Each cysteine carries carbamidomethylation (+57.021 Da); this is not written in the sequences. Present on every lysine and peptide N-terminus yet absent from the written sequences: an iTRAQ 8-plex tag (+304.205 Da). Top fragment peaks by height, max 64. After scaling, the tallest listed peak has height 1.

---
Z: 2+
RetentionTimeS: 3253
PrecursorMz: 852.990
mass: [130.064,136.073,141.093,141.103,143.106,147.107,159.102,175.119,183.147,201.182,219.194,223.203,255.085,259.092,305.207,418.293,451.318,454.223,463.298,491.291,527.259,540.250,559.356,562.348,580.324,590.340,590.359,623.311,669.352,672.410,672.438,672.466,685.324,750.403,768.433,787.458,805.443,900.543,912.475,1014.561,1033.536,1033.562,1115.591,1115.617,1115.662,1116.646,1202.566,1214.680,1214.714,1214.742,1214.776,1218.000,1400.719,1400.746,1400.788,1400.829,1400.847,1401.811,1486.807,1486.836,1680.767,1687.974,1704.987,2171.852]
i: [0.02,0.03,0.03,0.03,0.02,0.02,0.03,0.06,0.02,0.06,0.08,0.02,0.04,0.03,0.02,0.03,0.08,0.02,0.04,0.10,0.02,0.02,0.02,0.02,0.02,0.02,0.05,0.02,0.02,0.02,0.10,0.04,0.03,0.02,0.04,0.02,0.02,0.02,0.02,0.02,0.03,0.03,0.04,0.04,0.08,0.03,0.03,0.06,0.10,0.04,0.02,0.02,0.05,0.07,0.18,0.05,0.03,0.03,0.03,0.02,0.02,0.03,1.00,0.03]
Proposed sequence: WVTNLDLLTGLR, probability 99%
Theoretical neutral mass: 1703.9877 Da
Explained intensity: 51%
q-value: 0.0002
Stretches of unproven order: T3-N4, L8-L11
Ions assigned: 175.119 is y1+, 463.298 is a1+, 491.291 is b1+, 559.356 is y5+, 590.359 is b2+, 672.438 is y6+, 787.458 is y7+, 805.443 is b4+, 900.543 is y8+, 1033.562 is b6+, 1214.714 is y11+, 1400.788 is b10-NH3+, 1704.987 is p+

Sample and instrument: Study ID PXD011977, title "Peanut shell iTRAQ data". Sample origin: Arachis hypogaea. Sample details: run type: fraction series; material: shell; extract: high-pH reversed-phase peptide fraction; itraq channels: mixed treatment conditions. Digestion of the proteins employed trypsin. Source instrument: TripleTOF 5600.